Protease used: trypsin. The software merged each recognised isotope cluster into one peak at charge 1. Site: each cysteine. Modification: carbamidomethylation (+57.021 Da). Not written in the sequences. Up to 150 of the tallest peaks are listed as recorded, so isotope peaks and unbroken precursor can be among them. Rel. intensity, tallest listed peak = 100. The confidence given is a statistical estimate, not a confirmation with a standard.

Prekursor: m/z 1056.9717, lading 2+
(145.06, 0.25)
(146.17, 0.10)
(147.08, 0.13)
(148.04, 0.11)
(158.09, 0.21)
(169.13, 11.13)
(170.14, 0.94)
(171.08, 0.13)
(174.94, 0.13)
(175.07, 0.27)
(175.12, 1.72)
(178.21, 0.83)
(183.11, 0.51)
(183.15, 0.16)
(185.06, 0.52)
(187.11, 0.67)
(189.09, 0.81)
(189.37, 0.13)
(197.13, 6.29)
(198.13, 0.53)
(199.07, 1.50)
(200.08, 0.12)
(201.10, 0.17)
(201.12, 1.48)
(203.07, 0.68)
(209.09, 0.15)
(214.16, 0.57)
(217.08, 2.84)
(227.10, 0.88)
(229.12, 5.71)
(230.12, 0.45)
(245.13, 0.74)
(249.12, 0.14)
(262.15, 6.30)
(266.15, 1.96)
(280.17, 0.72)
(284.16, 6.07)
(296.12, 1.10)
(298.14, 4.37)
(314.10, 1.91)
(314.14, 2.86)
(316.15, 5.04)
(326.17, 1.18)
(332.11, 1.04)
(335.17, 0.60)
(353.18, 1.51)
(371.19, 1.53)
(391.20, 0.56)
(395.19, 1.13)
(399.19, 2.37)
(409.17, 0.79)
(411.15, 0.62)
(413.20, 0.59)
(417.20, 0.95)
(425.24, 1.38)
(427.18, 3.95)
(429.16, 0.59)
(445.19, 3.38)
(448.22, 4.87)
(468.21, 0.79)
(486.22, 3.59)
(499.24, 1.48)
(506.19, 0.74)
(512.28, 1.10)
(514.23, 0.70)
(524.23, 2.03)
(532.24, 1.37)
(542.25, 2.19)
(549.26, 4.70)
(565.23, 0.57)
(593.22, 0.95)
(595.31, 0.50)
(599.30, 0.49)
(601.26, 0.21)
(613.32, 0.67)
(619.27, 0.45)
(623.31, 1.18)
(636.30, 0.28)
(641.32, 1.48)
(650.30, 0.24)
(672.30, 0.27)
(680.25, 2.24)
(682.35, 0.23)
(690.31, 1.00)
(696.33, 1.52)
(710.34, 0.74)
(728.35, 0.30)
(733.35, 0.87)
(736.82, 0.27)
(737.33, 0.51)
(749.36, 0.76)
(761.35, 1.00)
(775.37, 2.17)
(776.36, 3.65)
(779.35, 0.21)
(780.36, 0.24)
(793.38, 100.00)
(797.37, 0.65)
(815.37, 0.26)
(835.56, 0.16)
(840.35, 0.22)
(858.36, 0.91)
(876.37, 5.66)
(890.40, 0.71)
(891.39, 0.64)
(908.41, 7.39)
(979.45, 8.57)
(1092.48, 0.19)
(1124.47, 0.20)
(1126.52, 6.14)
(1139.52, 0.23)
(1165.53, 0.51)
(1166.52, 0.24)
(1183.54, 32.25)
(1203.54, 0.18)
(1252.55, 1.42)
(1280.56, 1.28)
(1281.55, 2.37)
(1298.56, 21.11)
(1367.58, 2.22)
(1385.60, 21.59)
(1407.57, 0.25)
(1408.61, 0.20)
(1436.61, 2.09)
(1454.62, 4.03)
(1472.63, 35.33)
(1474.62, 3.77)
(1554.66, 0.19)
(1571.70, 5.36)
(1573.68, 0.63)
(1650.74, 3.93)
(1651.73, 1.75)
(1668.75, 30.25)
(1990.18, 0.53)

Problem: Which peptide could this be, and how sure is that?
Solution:
1. LDSEPVSSN[Deamidated]GFADPFTGESR (99%)

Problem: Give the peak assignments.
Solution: int SS-CO 147.08, y1-NH3 158.09, int PV-CO 169.13, int PV-CO iso1 170.14, int SS 175.07, y1 175.12, int DS-H2O 185.06, int VS 187.11, int SE-CO 189.09, int PV 197.13, int PV iso1 198.13, int SE-H2O 199.07, int SE-H2O iso1 200.08, a2 201.12, int DS 203.07, int EP-H2O 209.09, int SE 217.08, int EP 227.10, b2 229.12, b2 iso1 230.12, y2-NH3 245.13, int FT 249.12, y2 262.15, int PVS-H2O 266.15, int PVS 284.16, int SEP-H2O 296.12, b3-H2O 298.14, int DSE-H2O 314.10, int SEP 314.14, b3 316.15, int EPV 326.17, int DSE 332.11, int PVSS 371.19, y3 391.20, int SEPV 413.20, a4 417.20, b4-H2O 427.18, int DSEP 429.16, b4 445.19, y4 448.22, int PVSSN[Deamidated] 486.22, b5-H2O 524.23, y5-NH3 532.24, b5 542.25, y5 549.26, a6 613.32, int PFTGES 619.27, b6-H2O 623.31, b6 641.32, y6 696.33, b7-H2O 710.34, b7 728.35, y14^2 736.82, y7-H2O 775.37, y7-NH3 776.36, y7 793.38, b8-H2O 797.37, b8 815.37, y8-H2O 890.40, y8-NH3 891.39, y8 908.41, y9 979.45, y10 1126.52, y11-H2O 1165.53, y11 1183.54, y12-H2O 1280.56, y12-NH3 1281.55, y12 1298.56, y13-H2O 1367.58, y13 1385.60, y14-H2O 1454.62, y14 1472.63, y15-NH3 1554.66, y15 1571.70, y16-H2O 1650.74, y16 1668.75